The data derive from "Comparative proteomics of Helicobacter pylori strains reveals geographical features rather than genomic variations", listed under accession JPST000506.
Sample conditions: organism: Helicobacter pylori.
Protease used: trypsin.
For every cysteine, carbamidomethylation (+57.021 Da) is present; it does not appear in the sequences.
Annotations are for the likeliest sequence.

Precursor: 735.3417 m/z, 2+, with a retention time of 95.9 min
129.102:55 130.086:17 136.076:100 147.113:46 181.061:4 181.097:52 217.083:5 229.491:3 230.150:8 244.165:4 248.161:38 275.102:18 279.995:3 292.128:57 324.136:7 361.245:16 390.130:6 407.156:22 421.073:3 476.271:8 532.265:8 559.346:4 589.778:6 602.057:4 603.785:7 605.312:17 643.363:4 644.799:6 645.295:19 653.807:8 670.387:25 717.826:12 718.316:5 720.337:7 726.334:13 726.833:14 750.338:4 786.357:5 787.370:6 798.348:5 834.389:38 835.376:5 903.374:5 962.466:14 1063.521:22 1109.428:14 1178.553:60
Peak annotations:
| m/z | ion |
|---|---|
| 136.076 | Y immonium |
| 1178.553 | y10 |
| 292.128 | b2 |
| 129.102 | y1-H2O |
| 147.113 | y1 |
| 834.389 | y7 |
| 248.161 | y2 |
| 407.156 | b3 |
| 1063.521 | y9 |
| 645.295 | y11-NH3++ |
| 275.102 | b2-NH3 |
| 130.086 | y1-NH3 |
| 605.312 | y5 |
| 361.245 | y3 |
| 962.466 | y8 |
| 726.833 | precursor-NH3++ |
| 1109.428 | b9 |
| 726.334 | precursor-H2O++ |
| 532.265 | y9++ |
| 476.271 | y4 |
| 230.150 | y2-H2O |
| 653.807 | y11++ |
| 720.337 | y6 |
| 644.799 | y11-H2O++ |
| 589.778 | y10++ |
| 390.130 | b3-NH3 |
| 217.083 | DT internal |
| 750.338 | b6 |
Sequence: YQDTKNDEDLTK
Confidence: 0.99
Runners-up: none in contention
Error: +0.5 ppm; Backbone bonds with an ion: 11 of 11; Observed mass: 1468.669 Da